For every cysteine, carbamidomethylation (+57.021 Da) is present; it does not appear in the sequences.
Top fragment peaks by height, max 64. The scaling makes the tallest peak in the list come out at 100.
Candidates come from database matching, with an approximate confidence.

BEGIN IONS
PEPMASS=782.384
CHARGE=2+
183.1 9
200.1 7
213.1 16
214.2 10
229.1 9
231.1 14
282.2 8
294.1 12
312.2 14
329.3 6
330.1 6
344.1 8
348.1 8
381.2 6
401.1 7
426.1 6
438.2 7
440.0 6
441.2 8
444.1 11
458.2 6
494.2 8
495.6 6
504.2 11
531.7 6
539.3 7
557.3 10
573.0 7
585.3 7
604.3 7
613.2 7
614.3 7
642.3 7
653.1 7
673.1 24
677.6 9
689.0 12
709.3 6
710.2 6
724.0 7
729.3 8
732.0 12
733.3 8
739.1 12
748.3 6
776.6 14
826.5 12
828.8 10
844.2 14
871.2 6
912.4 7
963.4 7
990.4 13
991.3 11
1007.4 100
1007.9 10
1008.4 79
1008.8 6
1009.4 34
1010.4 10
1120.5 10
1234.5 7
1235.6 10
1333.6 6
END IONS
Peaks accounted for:
- 1007.4: y8
- 504.2: y8 2+
- 1120.5: y9 +L
- 1234.5: y10 +N
- 1333.6: y11 +V
- 231.1: b2 +ET
- 444.1: b4 +VN
- 557.3: b5 +L
- 990.4: y8-NH3
- 213.1: b2-H2O
- 312.2: b3-H2O
- 426.1: b4-H2O
- 539.3: b5-H2O
- 991.3: y8-NH3 isotope
Candidate: ETVNLPQTNFNMR
Chance of being right: 90%
PTMs: none
Formula: C66H106N20O22S
Calculated monoisotopic mass: 1562.7511 Da
Intensity explained: 31%
Cleavages seen: 4 of 12
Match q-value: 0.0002
Protein match: Isoleucine--tRNA ligase (ileS, Q10YK7)
Position in protein: 9-21
Taxon: Trichodesmium erythraeum
Order not shown by the fragments: E1-T2, P6-R13

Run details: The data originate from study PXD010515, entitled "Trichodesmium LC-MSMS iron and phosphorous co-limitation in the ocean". Species: Trichodesmium erythraeum IMS101. Conditions of this sample: strain: IMS101. Enzymatic digestion was performed using trypsin. Spectra from Orbitrap Fusion. The fragment scans are low resolution (about ±0.5 m/z).